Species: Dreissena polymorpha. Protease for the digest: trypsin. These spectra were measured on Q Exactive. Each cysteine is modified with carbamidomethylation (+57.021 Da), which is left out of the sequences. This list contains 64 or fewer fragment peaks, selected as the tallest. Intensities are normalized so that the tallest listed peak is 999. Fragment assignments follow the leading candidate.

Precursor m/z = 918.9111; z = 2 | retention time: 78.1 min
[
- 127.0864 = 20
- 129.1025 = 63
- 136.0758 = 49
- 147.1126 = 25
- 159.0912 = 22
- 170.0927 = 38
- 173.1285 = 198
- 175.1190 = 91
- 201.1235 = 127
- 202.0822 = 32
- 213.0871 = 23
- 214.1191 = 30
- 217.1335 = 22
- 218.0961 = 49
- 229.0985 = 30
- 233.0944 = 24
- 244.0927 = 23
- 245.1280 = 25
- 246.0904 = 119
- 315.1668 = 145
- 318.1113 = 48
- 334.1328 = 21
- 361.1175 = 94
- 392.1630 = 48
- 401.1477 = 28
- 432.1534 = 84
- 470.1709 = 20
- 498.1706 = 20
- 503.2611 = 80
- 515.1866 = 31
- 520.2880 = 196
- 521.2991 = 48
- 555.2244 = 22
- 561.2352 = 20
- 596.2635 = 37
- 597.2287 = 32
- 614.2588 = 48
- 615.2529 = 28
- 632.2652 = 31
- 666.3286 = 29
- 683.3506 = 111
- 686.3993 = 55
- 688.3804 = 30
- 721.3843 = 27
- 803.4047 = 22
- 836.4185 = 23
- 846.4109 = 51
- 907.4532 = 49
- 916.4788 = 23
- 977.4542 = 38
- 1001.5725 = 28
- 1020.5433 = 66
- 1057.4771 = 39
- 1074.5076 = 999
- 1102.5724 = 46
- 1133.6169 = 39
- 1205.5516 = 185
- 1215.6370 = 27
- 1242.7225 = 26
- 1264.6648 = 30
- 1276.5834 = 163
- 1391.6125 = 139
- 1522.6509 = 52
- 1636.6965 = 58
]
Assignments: 1074.5076: y(8), 173.1285: a(2), 520.2880: y(4), 1205.5516: y(9), 1276.5834: y(10), 315.1668: b(3), 1391.6125: y(11), 201.1235: b(2), 246.0904: int NM, 683.3506: y(5), 361.1175: int NMD, 175.1190: y(1), 432.1534: int NMDA, 503.2611: y(4)-NH3, 1636.6965: y(13), 1522.6509: y(12), 846.4109: y(6), 136.0758: Y immonium, 218.0961: int NM-CO, 614.2588: b(6)-H2O, 318.1113: int MDA, 392.1630: int PMY, 1057.4771: y(8)-NH3, 977.4542: y(7), 632.2652: b(6), 214.1191: int VN, 229.0985: int MP, 666.3286: y(5)-NH3, 245.1280: int PF, 555.2244: int PMYY, 217.1335: int PF-CO, 561.2352: b(5)
Leading candidate: TVNMDAMPMYYPFTR (prob. 0.99)
Modified residues: none
Molecular formula: C82H121N19O23S3
Precursor error: +1.7 ppm
Protein: Uncharacterized protein (DPMN_045065, A0A9D4I114)
Location: 178-192
Measured neutral mass: 1835.808 Da